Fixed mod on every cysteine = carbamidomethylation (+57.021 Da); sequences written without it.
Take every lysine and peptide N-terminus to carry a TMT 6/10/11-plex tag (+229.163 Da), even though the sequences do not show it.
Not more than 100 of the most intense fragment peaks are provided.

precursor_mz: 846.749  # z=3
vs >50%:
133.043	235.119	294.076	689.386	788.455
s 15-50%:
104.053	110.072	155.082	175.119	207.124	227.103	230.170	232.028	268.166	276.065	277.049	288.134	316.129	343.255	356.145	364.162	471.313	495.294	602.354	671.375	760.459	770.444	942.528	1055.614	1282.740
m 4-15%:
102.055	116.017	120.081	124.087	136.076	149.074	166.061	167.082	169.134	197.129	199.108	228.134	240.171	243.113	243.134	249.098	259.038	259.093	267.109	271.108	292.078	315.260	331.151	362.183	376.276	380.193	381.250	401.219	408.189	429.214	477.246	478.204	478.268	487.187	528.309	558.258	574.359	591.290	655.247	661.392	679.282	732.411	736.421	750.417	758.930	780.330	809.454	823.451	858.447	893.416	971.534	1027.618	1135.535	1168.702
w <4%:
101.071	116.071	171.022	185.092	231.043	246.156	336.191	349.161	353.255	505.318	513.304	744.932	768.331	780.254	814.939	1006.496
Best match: LQMSVPGILNPHEIPEEMCD 99%
PTMs: only the fixed ones
Theoretical neutral mass: 2537.2167 Da
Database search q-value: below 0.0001
From protein: Exportin-1 (Xpo1, Q6P5F9)
Order not shown by the fragments: P6-G7, P11-H12, P15-M18, C19-D20
Peak identities: imm(Q) at 101.071, imm(E) at 102.055, imm(M) at 104.053, imm(H) at 110.072, imm(C(cam)) at 133.043, internal-PG at 155.082, internal-VP-CO at 169.134, internal-VP at 197.129, internal-PE-CO at 199.108, internal-PH-CO at 207.124, internal-PE at 227.103, internal-LN at 228.134, tag ion at 230.170, internal-PH at 235.119, internal-EI at 243.134, internal-HE-H2O at 249.098, internal-EE at 259.093, internal-HE at 267.109, internal-PGI at 268.166, y(2)-H2O at 276.065, internal-MC at 292.078, y(2) at 294.076, a(1) at 315.260, b(1) at 343.255, internal-NPH at 349.161, internal-PEE at 356.145, internal-HEI-H2O at 362.183, internal-PHE at 364.162, internal-HEI at 380.193, internal-PGIL at 381.250, b(2) at 471.313, internal-PHEI at 477.246, internal-NPHE at 478.204, internal-PEEM at 487.187, internal-PGILN at 495.294, a(3) at 574.359, b(3) at 602.354, a(4) at 661.392, b(4)-H2O at 671.375, b(4) at 689.386, b(12)-NH3²⁺ at 750.417, b(12)²⁺ at 758.930, a(5) at 760.459, b(5)-H2O at 770.444, y(6) at 780.254, b(5) at 788.455, b(13)-NH3²⁺ at 814.939, b(13)²⁺ at 823.451, b(7) at 942.528, a(8) at 1027.618, b(8) at 1055.614, b(9) at 1168.702, b(10) at 1282.740

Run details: Organism of origin: Mus musculus. Sample details: material: skeletal muscle. The proteins had been digested by trypsin. Instrument: Q Exactive HF.